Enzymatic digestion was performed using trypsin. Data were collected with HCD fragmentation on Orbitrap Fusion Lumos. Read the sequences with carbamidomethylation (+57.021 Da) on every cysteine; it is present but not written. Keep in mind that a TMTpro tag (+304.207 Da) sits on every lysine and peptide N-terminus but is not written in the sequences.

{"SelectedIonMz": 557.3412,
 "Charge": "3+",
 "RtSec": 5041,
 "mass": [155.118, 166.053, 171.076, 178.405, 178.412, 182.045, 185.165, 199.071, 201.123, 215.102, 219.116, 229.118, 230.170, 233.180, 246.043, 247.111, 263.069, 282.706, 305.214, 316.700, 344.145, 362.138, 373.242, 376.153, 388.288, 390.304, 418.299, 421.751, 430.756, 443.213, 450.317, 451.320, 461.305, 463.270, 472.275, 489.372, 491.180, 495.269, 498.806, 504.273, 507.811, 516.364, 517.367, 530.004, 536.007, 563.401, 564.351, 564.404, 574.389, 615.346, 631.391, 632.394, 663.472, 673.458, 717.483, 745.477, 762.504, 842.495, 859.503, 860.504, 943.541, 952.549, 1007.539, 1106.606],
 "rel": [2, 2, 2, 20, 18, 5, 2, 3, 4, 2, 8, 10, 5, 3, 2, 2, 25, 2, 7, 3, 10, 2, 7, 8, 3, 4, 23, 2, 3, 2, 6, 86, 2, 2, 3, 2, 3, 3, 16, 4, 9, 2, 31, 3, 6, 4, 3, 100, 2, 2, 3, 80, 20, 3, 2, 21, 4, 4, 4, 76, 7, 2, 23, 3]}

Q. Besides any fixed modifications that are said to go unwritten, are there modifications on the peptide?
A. Yes. Reportable: oxidation on M6.

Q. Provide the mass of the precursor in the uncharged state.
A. In daltons, 1669.002, from (m/z − 1.00728) × 3.

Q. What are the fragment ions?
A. {"451.320": "y1 +K", "564.404": "y2 +L", "282.706": "y2 2+", "663.472": "y3 +V", "463.270": "y5 2+ +DM(+15.99)", "418.299": "b1 +L", "517.367": "b2 +V", "632.394": "b3 +D", "745.477": "b4 +L", "860.504": "b5 +D", "1007.539": "b6 +M(+15.99)", "1106.606": "b7 +V", "842.495": "b5-H2O", "943.541": "b6-CH4SO", "390.304": "a1", "489.372": "a2", "717.483": "a4", "536.007": "parent-CH4SO 3+", "201.123": "int DL-CO", "215.102": "int VD", "219.116": "int M(+15.99)V-CO", "229.118": "int DL", "247.111": "int M(+15.99)V", "263.069": "int DM(+15.99)", "344.145": "int DLD", "362.138": "int DM(+15.99)V", "376.153": "int LDM(+15.99)", "443.213": "int VDLD", "491.180": "int DLDM(+15.99)", "305.214": "intact tag"}

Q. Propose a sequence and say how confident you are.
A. {"LVDLDM(+15.99)VLK": "99%"}

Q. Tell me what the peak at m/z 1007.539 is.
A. m/z 1007.539 is assigned as b6, that is, the first 6 residues (LVDLDM), charge 1+.

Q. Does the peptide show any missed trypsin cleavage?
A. Missed sites: 0.

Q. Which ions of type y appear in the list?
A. y1, y2, y3 and y5.